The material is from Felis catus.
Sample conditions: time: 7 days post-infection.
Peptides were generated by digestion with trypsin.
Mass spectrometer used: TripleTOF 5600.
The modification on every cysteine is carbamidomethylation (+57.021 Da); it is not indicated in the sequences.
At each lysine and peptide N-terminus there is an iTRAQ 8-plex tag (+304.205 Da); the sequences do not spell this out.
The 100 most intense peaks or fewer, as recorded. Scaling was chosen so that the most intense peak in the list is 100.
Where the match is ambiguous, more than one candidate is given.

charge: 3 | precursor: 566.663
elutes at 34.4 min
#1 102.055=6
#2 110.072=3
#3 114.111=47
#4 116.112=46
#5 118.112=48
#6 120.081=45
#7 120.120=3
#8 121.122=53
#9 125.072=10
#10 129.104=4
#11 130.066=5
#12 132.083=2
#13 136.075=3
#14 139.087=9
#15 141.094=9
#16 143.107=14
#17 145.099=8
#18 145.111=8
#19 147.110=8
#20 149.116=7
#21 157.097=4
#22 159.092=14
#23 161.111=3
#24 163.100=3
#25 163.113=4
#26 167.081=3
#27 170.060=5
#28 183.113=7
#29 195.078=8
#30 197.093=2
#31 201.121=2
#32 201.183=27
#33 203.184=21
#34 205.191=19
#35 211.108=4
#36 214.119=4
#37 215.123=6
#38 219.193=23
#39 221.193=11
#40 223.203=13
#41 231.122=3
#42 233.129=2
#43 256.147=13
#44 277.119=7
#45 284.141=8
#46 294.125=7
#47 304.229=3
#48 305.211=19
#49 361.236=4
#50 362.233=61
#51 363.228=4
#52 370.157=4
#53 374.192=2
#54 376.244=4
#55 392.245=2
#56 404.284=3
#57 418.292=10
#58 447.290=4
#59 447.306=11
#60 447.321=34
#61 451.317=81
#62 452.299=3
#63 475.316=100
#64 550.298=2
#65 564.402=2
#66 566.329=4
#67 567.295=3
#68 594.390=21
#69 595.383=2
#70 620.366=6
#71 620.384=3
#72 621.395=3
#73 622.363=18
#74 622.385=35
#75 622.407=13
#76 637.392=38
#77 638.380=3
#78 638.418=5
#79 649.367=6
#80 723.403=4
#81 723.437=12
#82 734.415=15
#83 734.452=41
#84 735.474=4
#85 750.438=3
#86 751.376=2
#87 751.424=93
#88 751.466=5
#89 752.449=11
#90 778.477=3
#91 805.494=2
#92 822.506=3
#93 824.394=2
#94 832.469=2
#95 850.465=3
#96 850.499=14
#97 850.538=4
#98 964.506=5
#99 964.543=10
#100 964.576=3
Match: GLFEVNPWK
How sure: secure
Modified residues: only the fixed ones | Formula: C67[13C]14H124N18[15N]2O19 | Calculated mass: 1696.9762 Da | Intensity explained: 61% | Bonds covered: 8 of 8 | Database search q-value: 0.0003 | Taxon: Felis catus | Precursor neutral mass: 1696.967 Da | Order not shown by the fragments: none
Peak assignments: b2 at 475.32, b4 at 751.42, y1 at 451.32, b1 at 362.23, tag reporter at 121.12, tag reporter at 118.11, tag reporter at 114.11, tag reporter at 116.11, y3 at 734.45, y2 at 637.39, b3 at 622.39, a2 at 447.32, a3 at 594.39, intact tag at 305.21, immonium W at 159.09, b5 at 850.50, a4 at 723.44, b6 at 964.54, int PW at 284.14, int FE at 277.12, immonium E at 102.06, y2-NH3 at 620.37, int VN at 214.12, a5 at 822.51, tag reporter at 120.12, b5-H2O at 832.47